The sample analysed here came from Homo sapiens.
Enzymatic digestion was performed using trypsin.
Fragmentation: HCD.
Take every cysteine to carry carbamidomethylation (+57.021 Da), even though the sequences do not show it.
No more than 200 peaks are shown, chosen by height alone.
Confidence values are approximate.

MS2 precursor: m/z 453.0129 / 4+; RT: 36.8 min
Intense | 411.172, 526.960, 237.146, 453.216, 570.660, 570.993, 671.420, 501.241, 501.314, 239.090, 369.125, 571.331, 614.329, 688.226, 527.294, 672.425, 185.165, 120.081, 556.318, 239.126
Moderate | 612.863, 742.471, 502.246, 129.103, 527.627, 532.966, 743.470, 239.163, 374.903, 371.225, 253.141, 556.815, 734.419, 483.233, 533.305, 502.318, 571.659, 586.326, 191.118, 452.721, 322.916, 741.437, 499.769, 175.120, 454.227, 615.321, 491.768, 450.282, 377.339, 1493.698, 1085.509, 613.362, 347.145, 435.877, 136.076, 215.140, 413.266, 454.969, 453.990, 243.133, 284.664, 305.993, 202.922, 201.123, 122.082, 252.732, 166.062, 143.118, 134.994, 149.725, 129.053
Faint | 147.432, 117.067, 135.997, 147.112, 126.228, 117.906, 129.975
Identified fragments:
175.120  y1 +R
450.282  y3 +KF
741.437  y5 +YK
371.225  y5^2
499.769  y7^2 +QE
556.318  y8^2 +I
612.863  y9^2 +I
734.419  y11^2 +DK
532.966  y12^3 +E
570.660  y13^3 +L
185.165  a2
120.081  immonium F
136.076  immonium Y
533.305  y12^3+i
556.815  y8^2+i
570.993  y13^3+i
571.331  y13^3+2i
613.362  y9^2+i
Top hit: VLEDKIIQEYKKFR [99%]
Calculated monoisotopic mass: 1808.0196 Da
Precursor error: +1.6 ppm
Explained intensity: 26%
Bonds covered: 9 of 13
Organism: Homo sapiens
Neutral mass: 1808.022 Da